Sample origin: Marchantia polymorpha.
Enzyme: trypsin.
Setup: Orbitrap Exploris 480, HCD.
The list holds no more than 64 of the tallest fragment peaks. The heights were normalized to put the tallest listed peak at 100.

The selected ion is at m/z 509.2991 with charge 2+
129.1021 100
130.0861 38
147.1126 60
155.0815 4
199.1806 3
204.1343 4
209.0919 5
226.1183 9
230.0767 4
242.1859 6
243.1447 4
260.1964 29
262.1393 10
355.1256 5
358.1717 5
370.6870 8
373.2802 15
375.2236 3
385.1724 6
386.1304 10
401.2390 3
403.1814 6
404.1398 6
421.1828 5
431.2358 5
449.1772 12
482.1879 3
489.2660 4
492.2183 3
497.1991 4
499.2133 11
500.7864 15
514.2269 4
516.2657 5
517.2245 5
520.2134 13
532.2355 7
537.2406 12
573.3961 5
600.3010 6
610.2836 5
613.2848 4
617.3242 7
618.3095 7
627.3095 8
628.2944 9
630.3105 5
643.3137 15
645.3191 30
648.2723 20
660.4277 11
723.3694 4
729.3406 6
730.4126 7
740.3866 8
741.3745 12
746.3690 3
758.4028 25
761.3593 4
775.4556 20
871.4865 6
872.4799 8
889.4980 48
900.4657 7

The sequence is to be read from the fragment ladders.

The neutral mass calculated from the precursor m/z 509.2991 and charge 2+ is 1016.584 Da.

Reading the y ions from the C-terminus, with water plus a proton (19.018) as the start:
y1 147.1126: +128.0948 = K
y2 260.1964: +113.0838 = L/I
y3 373.2802: +113.0838 = L/I
y5 573.3961: +200.1159 = a gap, perhaps L/I + S, or T + V
y6 660.4277: +87.0316 = S
y7 775.4556: +115.0279 = D
y8 889.4980: +114.0424 = N
What remains between the final y ion and the whole peptide (MH+)? 128.09 = K

b ladder from the N-terminus, baseline proton = 1.007:
b2 243.1447: +242.1374 = a gap, perhaps E + L/I, or K + N
b3 358.1717: +115.0270 = D
b5 532.2355: +174.0638 = maybe S + S
b6 645.3191: +113.0836 = L/I
b7 758.4028: +113.0837 = L/I
b8 871.4865: +113.0837 = L/I
Spacing between the final b ion and MH+ minus water: 128.09 = K

The complement of y 573.3961 lies 87.03 from b 532.2355: S

Spectrum assigned to KNDSSILLK (calc. 1016.587 Da). The steps do not tell L from I, so the letters chosen there are not shown by the ladders.

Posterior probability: 99%
Peak annotations: 147.1126 -> y1; 260.1964 -> y2; 373.2802 -> y3; 573.3961 -> y5; 660.4277 -> y6; 775.4556 -> y7; 889.4980 -> y8; 243.1447 -> b2; 358.1717 -> b3; 532.2355 -> b5; 645.3191 -> b6; 758.4028 -> b7; 871.4865 -> b8; 129.1021 -> y1-H2O; 130.0861 -> y1-NH3; 242.1859 -> y2-H2O; 226.1183 -> b2-NH3; 514.2269 -> b5-H2O; 627.3095 -> b6-H2O; 628.2944 -> b6-NH3; 740.3866 -> b7-H2O; 741.3745 -> b7-NH3; 617.3242 -> a6; 730.4126 -> a7; 500.7864 -> precursor-NH3²⁺; 230.0767 -> ND internal; 401.2390 -> SSIL internal; 403.1814 -> DSSI internal; 404.1398 -> NDSS internal